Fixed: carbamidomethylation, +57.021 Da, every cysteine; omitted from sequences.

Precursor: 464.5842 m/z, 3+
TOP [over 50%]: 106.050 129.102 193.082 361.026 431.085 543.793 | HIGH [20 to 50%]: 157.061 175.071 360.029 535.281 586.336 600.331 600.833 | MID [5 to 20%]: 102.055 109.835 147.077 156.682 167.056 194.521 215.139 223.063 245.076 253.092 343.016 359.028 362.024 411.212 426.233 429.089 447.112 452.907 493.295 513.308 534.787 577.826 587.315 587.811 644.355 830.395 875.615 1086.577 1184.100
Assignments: Imm-E 102.055, y(1) 106.050, b(2)(2+) 129.102, y(2)-H2O 175.071, y(2) 193.082, int(DE) 245.076, b(9)-H2O(2+) 534.787, b(9)-NH3(2+) 535.281, b(9)(2+) 543.793, b(10)(2+) 600.331, b(10)(2+) 13C 600.833, b(9) 1086.577
Interpretation: KKLNKTDEEISS
Posterior probability: 0.90
Not ruled out: none found
Mods: none | Precursor mass error: +0.3 ppm | Share of listed intensity explained: 45% | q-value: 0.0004 | Protein match: Syntaxin-binding protein 1 (STXBP1, P61764) | Location: 583-594 | Species: Homo sapiens | Neutral mass: 1390.731 Da

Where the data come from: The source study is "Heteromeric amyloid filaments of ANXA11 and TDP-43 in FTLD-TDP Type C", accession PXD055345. Sample species: Homo sapiens. The sample: material: prefrontal cortex, sarkosyl-insoluble filament extract; clinical group: FTLD-TDP type C; extract: sarkosyl-insoluble, chymotrypsin digest; fraction: 5. Digestion was done with chymotrypsin. Instrument and fragmentation method: Q Exactive Plus, HCD.